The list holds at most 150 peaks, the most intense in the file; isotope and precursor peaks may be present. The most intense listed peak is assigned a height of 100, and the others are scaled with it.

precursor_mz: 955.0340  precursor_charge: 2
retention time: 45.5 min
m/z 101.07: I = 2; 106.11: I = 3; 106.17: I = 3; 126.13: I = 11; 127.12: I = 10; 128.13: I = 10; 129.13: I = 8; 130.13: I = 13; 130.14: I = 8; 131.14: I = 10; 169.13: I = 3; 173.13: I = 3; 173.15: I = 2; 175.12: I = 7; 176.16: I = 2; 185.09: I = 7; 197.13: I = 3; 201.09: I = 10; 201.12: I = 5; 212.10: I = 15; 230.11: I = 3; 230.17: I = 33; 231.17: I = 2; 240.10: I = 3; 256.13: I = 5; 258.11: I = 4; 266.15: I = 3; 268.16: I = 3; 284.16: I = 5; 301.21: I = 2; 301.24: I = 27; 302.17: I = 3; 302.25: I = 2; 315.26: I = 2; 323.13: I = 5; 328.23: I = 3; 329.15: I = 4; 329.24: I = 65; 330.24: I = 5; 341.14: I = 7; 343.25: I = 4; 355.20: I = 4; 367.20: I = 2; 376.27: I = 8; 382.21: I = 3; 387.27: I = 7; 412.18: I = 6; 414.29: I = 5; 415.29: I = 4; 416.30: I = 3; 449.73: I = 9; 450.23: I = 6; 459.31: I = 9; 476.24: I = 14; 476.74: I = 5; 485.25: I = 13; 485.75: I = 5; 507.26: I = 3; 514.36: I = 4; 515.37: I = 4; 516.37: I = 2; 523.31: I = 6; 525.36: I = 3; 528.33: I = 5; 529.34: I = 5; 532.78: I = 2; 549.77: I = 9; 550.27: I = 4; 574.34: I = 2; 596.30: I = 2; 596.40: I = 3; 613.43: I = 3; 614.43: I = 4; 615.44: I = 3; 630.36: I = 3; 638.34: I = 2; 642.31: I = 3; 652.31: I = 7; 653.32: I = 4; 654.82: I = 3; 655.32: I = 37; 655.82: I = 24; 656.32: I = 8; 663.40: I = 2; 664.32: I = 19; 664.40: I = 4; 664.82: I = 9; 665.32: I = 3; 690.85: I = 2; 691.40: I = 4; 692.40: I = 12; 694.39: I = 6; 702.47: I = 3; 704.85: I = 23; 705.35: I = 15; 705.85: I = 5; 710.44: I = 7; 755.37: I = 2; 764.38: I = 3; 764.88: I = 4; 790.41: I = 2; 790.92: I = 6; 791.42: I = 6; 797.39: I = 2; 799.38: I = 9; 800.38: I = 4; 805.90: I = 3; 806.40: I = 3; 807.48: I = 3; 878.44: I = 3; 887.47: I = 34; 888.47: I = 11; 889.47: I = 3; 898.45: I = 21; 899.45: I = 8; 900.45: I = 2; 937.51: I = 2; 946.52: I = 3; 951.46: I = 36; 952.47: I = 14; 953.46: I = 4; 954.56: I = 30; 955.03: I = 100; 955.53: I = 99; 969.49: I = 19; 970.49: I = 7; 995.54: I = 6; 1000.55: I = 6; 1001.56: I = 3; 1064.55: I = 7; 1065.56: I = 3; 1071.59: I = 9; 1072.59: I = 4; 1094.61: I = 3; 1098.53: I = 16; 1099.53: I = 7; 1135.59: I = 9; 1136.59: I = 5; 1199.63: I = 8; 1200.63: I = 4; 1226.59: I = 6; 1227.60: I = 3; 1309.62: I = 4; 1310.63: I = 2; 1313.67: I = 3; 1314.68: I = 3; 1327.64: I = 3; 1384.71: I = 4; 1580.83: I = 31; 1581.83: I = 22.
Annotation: 101.07 -> imm. Q, 126.13 -> reporter, 127.12 -> reporter, 128.13 -> reporter, 129.13 -> reporter, 130.13 -> reporter, 130.14 -> reporter, 131.14 -> reporter, 175.12 -> y1, 230.17 -> whole tag, 231.17 -> whole tag isotope, 268.16 -> int PVA, 301.24 -> a1, 302.25 -> a1 isotope, 329.24 -> b1, 330.24 -> b1 isotope, 382.21 -> int PVAN, 387.27 -> y3, 525.36 -> b3, 596.40 -> b4, 630.36 -> y5, 710.44 -> b5, 790.92 -> y14++, 791.42 -> y14++ isotope, 946.52 -> prec-NH3++, 955.03 -> prec++, 955.53 -> prec++ isotope, 1199.63 -> y10, 1200.63 -> y10 isotope, 1313.67 -> y11, 1314.68 -> y11 isotope, 1384.71 -> y12, 1580.83 -> y14, 1581.83 -> y14 isotope
Best candidate: [TMT6plex]-VPVANPLTEEQDVLR
Confidence: high
Competing matches: n/a
Elemental formula: C81[13C]4H142N21[15N]O27
Calculated monoisotopic mass: 1908.0519 Da
Error: +0.8 ppm
Matched intensity: 40%
Bond coverage: 7 of 14
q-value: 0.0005
Protein match: Phenylalanine--tRNA ligase beta subunit (pheT, A0ABX6NKZ4)
Observed mass: 1908.053 Da
Probably mixed in: [TMT6plex]-YSGDFVAEQTVTTVALPSEDM[Oxidation]K[TMT6plex] [z=3] - 376.27 -> y1, 523.31 -> y2, 638.34 -> y3, 652.31 -> b4, 799.38 -> b5, 898.45 -> b6, 951.46 -> y6, 969.49 -> b7, 1064.55 -> y7, 1098.53 -> b8, 1135.59 -> y8, 1226.59 -> b9, 1327.64 -> b10

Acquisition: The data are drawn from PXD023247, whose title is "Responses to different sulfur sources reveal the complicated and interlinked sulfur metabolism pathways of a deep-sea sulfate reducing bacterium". organism=Oceanidesulfovibrio marinus. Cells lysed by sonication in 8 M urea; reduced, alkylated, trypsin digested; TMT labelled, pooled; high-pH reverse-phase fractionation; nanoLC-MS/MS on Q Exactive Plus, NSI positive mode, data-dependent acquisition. Sample conditions: run type: fraction series; strain: CS1; material: cells. Digestion: trypsin. Acquired on Q Exactive Plus with HCD.